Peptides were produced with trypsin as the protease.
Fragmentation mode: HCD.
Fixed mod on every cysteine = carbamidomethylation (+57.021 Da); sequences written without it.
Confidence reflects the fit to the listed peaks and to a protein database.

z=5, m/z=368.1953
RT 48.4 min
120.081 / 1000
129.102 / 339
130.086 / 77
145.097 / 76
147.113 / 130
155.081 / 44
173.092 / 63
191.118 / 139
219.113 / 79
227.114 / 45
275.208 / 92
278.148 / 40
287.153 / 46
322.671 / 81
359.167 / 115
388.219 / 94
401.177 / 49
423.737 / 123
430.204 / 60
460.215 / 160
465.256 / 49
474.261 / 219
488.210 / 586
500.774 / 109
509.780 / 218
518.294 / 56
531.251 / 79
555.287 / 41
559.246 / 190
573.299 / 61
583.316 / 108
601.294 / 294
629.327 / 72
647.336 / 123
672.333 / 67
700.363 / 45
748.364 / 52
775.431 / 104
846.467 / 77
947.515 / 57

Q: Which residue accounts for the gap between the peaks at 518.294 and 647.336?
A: The gap is 129.042, which matches glutamate (E), residue mass 129.043.

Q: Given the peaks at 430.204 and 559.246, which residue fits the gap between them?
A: The gap amounts to 129.042; the matching residue is glutamate (E) at residue mass 129.043.

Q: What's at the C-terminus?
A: Lysine (K).

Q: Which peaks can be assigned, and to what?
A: 147.11: y1, 275.21: y2, 518.29: y4, 647.34: y5, 775.43: y6, 388.22: y6++, 846.47: y7, 423.74: y7++, 947.52: y8, 474.26: y8++, 509.78: y9++, 583.32: y10++, 430.20: b4, 559.25: b5, 672.33: b6, 129.10: y1-H2O, 130.09: y1-NH3, 629.33: y5-H2O, 465.26: y8-H2O++, 500.77: y9-H2O++, 531.25: a5, 145.10: internal AT-CO, 155.08: internal AT-H2O, 173.09: internal AT, 191.12: internal FA-CO, 219.11: internal FA, 359.17: internal SRD, 401.18: internal RDE, 488.21: internal SRDE, 120.08: Imm-F

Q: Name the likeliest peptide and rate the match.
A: ASRDEIFATAKENEKK, 99%

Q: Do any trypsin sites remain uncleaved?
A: The missed-cleavage count is 3, with no cut after R3, K11 and K15.